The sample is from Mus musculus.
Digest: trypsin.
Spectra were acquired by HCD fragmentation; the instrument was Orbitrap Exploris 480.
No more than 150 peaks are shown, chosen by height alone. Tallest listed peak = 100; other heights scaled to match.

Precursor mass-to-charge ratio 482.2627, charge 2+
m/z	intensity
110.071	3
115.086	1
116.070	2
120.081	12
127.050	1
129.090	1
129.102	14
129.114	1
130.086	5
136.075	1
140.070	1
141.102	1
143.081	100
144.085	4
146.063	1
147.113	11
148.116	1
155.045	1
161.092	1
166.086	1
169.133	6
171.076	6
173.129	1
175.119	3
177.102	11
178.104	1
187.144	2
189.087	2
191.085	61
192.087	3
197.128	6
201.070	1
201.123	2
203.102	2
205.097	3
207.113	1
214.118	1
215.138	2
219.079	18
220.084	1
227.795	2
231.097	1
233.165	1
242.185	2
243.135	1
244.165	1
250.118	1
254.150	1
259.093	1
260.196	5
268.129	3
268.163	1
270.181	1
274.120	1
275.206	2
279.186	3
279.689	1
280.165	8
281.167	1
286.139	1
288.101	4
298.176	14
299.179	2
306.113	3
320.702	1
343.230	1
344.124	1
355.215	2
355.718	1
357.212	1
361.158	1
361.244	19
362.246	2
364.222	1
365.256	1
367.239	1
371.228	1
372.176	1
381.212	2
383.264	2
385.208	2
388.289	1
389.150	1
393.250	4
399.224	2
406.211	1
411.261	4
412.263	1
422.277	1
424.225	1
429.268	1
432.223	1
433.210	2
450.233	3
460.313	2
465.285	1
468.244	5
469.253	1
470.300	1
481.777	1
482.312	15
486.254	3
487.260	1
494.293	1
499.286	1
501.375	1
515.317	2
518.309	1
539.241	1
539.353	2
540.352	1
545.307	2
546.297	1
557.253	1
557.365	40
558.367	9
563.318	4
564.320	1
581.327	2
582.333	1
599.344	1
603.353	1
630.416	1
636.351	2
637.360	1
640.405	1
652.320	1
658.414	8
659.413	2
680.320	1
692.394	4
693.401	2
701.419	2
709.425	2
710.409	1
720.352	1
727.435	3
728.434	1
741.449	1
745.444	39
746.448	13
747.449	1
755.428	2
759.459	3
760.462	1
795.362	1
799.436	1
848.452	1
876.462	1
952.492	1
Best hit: SMSTPVTLK (0.99)
Precursor error: +0.2 ppm
Identified fragments: 129.102 = y1-H2O, 130.086 = y1-NH3, 147.113 = y1, 148.116 = y1 13C, 161.092 = internal-ST-CO, 169.133 = internal-PV-CO, 171.076 = internal-ST-H2O, 173.129 = internal-VT-CO, 187.144 = internal-TL-CO, 189.087 = internal-ST, 191.085 = a2, 192.087 = a2 13C, 197.128 = internal-PV, 201.070 = b2-H2O, 201.123 = internal-VT, 215.138 = internal-TL, 219.079 = b2, 220.084 = b2 13C, 242.185 = y2-H2O, 260.196 = y2, 268.129 = internal-STP-H2O, 270.181 = y5-H2O²⁺, 279.186 = y5²⁺, 279.689 = y5²⁺ 13C, 280.165 = internal-TPV-H2O, 281.167 = internal-TPV-H2O 13C, 286.139 = internal-STP, 288.101 = b3-H2O, 298.176 = internal-TPV, 299.179 = internal-TPV 13C, 306.113 = b3, 320.702 = y6-H2O²⁺, 343.230 = y3-H2O, 361.244 = y3, 362.246 = y3 13C, 364.222 = y7-H2O²⁺, 385.208 = internal-STPV, 389.150 = b4-H2O, 399.224 = internal-TPVT, 411.261 = internal-PVTL, 412.263 = internal-PVTL 13C, 460.313 = y4, 539.353 = y5-H2O, 540.352 = y5-H2O 13C, 557.365 = y5, 558.367 = y5 13C, 640.405 = y6-H2O, 658.414 = y6, 659.413 = y6 13C, 727.435 = y7-H2O, 728.434 = y7-H2O 13C, 745.444 = y7, 746.448 = y7 13C, 747.449 = y7 13C2